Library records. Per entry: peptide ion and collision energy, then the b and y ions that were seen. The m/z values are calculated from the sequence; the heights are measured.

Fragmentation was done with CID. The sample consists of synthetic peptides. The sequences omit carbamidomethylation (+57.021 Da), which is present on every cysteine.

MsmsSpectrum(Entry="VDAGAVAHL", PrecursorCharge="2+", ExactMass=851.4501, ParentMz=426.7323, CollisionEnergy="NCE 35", peakList=[(132.102, 1, "y1+"), (215.103, 54, "b2+"), (255.655, 1, "y5++"), (269.161, 8, "y2+"), (286.140, 18, "b3+"), (319.685, 6, "y7++"), (340.198, 30, "y3+"), (343.161, 5, "b4+"), (361.185, 9, "b8++"), (377.198, 2, "y8++"), (414.198, 19, "b5+"), (439.266, 45, "y4+"), (510.303, 18, "y5+"), (513.267, 11, "b6+"), (567.325, 38, "y6+"), (584.304, 3, "b7+"), (638.362, 100, "y7+"), (721.363, 4, "b8+"), (753.389, 13, "y8+")])

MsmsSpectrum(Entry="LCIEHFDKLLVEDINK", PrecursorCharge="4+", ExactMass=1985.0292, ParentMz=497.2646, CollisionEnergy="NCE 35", peakList=[(261.156, 2, "y2+"), (274.122, 13, "b2+"), (327.157, 8, "b5++"), (359.193, 4, "y6++"), (374.240, 7, "y3+"), (387.206, 4, "b3+"), (400.692, 2, "b6++"), (423.894, 6, "b10+++"), (445.250, 1, "y11+++"), (456.916, 10, "b11+++"), (458.205, 6, "b7++"), (472.277, 4, "y8++"), (489.267, 27, "y4+"), (490.937, 17, "y12+++"), (516.249, 2, "b4+"), (522.253, 7, "b8++"), (533.951, 11, "y13+++"), (538.273, 12, "b13+++"), (571.645, 100, "y14+++"), (578.795, 6, "b9++"), (593.838, 8, "y10++"), (613.982, 4, "b15+++"), (618.309, 17, "y5+"), (624.989, 35, "y15+++"), (635.337, 7, "b10++"), (653.308, 4, "b5+"), (667.372, 16, "y11++"), (684.871, 2, "b11++"), (717.378, 12, "y6+"), (735.901, 6, "y12++"), (800.376, 2, "b6+"), (806.906, 8, "b13++"), (830.462, 4, "y7+")])

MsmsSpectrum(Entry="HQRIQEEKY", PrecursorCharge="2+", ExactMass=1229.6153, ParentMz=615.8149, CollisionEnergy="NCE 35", peakList=[(266.125, 2, "b2+"), (310.176, 5, "y2+"), (396.709, 4, "b6++"), (422.226, 4, "b3+"), (439.219, 4, "y3+"), (461.230, 20, "b7++"), (525.278, 100, "b8++"), (535.310, 3, "b4+"), (547.285, 6, "y8++"), (568.261, 2, "y4+"), (663.369, 9, "b5+"), (792.411, 17, "b6+"), (809.404, 2, "y6+"), (921.454, 19, "b7+"), (965.505, 4, "y7+"), (1093.564, 2, "y8+")])

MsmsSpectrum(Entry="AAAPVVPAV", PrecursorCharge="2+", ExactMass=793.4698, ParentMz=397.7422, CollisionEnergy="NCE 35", peakList=[(118.086, 2, "y1+"), (143.081, 3, "b2+"), (214.119, 5, "b3+"), (286.176, 77, "y3+"), (385.245, 8, "y4+"), (410.240, 6, "b5+"), (509.308, 100, "b6+"), (581.366, 11, "y6+"), (606.361, 2, "b7+"), (652.403, 4, "y7+"), (677.398, 17, "b8+")])

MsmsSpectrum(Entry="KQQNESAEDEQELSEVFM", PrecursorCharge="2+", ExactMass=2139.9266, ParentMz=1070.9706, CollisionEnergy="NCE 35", peakList=[(385.219, 2, "b3+"), (396.195, 2, "y3+"), (499.262, 3, "b4+"), (525.238, 3, "y4+"), (612.270, 6, "y5+"), (628.305, 11, "b5+"), (644.276, 2, "b11++"), (708.797, 2, "b12++"), (715.337, 7, "b6+"), (725.354, 4, "y6+"), (765.339, 10, "b13++"), (786.374, 12, "b7+"), (808.855, 7, "b14++"), (854.396, 4, "y7+"), (873.377, 27, "b15++"), (915.417, 59, "b8+"), (922.911, 100, "b16++"), (982.455, 13, "y8+"), (996.445, 72, "b17++"), (1030.444, 16, "b9+"), (1111.498, 3, "y9+"), (1159.486, 17, "b10+"), (1226.525, 2, "y10+"), (1287.545, 15, "b11+"), (1355.567, 3, "y11+"), (1416.587, 17, "b12+"), (1426.604, 2, "y12+"), (1513.636, 5, "y13+"), (1529.671, 31, "b13+"), (1616.703, 9, "b14+"), (1745.746, 9, "b15+"), (1844.814, 5, "b16+")])

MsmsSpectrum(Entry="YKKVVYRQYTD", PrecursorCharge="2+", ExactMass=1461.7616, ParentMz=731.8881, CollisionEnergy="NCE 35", peakList=[(292.166, 24, "b2+"), (391.234, 6, "b6++"), (398.156, 3, "y3+"), (420.261, 9, "b3+"), (469.285, 5, "b7++"), (472.727, 2, "y7++"), (519.329, 24, "b4+"), (522.261, 2, "y8++"), (526.214, 5, "y4+"), (533.314, 7, "b8++"), (586.309, 57, "y9++"), (614.846, 74, "b9++"), (618.397, 24, "b5+"), (650.356, 22, "y10++"), (665.369, 92, "b10++"), (682.315, 23, "y5+"), (781.461, 16, "b6+"), (845.379, 51, "y6+"), (937.562, 19, "b7+"), (944.447, 100, "y7+"), (1043.516, 93, "y8+"), (1065.620, 7, "b8+"), (1171.611, 69, "y9+"), (1228.684, 5, "b9+"), (1299.706, 1, "y10+")])

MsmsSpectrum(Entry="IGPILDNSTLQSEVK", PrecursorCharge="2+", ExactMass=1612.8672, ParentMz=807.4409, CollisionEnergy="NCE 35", peakList=[(246.181, 2, "y2+"), (268.166, 3, "b3+"), (375.224, 3, "y3+"), (381.250, 12, "b4+"), (402.727, 1, "y7++"), (446.243, 2, "y8++"), (462.256, 17, "y4+"), (494.334, 11, "b5+"), (503.264, 2, "y9++"), (560.778, 2, "y10++"), (590.314, 13, "y5+"), (609.361, 9, "b6+"), (617.320, 4, "y11++"), (703.398, 12, "y6+"), (722.388, 100, "y13++"), (723.404, 10, "b7+"), (750.899, 28, "y14++"), (891.478, 20, "y8+"), (911.483, 5, "b9+"), (1005.521, 31, "y9+"), (1024.567, 7, "b10+"), (1120.548, 68, "y10+"), (1152.626, 10, "b11+"), (1233.632, 47, "y11+"), (1239.658, 3, "b12+"), (1346.716, 3, "y12+"), (1368.701, 5, "b13+"), (1467.769, 7, "b14+")])

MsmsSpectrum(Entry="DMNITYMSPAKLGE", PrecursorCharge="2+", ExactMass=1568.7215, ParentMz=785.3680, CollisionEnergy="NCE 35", peakList=[(247.075, 3, "b2+"), (318.166, 6, "y3+"), (361.118, 8, "b3+"), (446.261, 16, "y4+"), (474.202, 6, "b4+"), (498.247, 2, "y9++"), (517.298, 1, "y5+"), (575.249, 9, "b5+"), (605.313, 5, "y11++"), (614.351, 30, "y6+"), (626.789, 6, "b11++"), (662.334, 22, "y12++"), (683.331, 16, "b12++"), (701.383, 32, "y7+"), (711.841, 100, "b13++"), (727.855, 60, "y13++"), (738.313, 11, "b6+"), (832.423, 17, "y8+"), (869.353, 11, "b7+"), (956.385, 17, "b8+"), (995.487, 18, "y9+"), (1053.438, 5, "b9+"), (1096.534, 23, "y10+"), (1124.475, 49, "b10+"), (1209.618, 15, "y11+"), (1252.570, 14, "b11+"), (1323.661, 2, "y12+"), (1365.654, 14, "b12+"), (1422.676, 5, "b13+")])

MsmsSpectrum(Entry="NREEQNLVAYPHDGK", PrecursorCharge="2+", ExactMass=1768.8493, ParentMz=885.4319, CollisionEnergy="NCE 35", peakList=[(319.161, 5, "y3+"), (443.725, 2, "y8++"), (456.220, 6, "y4+"), (527.767, 2, "b9++"), (529.237, 5, "b4+"), (553.273, 49, "y5+"), (609.299, 3, "b10++"), (657.295, 3, "b5+"), (685.839, 2, "y12++"), (716.336, 15, "y6+"), (726.355, 3, "b12++"), (771.338, 4, "b6+"), (783.868, 36, "b13++"), (787.373, 18, "y7+"), (812.379, 13, "b14++"), (828.410, 4, "y14++"), (983.490, 32, "b8+"), (999.526, 4, "y9+"), (1054.528, 34, "b9+"), (1113.569, 2, "y10+"), (1217.591, 100, "b10+"), (1241.627, 3, "y11+"), (1314.644, 3, "b11+"), (1451.703, 4, "b12+"), (1566.729, 3, "b13+")])

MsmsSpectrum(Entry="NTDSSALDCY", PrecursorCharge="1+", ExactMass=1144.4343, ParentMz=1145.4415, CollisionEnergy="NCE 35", peakList=[(342.112, 8, "y2+"), (418.157, 4, "b4+"), (457.139, 8, "y3+"), (505.189, 5, "b5+"), (570.223, 22, "y4+"), (576.226, 26, "b6+"), (641.260, 31, "y5+"), (689.310, 50, "b7+"), (728.292, 28, "y6+"), (804.337, 91, "b8+"), (815.324, 27, "y7+"), (930.351, 22, "y8+"), (964.368, 100, "b9+"), (1031.399, 15, "y9+")])